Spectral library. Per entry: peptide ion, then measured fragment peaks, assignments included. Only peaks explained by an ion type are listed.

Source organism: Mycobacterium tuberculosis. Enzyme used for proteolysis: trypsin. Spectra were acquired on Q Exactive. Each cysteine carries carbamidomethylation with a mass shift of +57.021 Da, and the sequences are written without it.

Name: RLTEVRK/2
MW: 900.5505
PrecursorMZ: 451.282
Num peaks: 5
112.087 39 immonium R-NH3
147.113 22 y(1)
402.281 68 y(3)
500.282 100 b(4)
632.377 30 y(5)
Estimated confidence: 0.85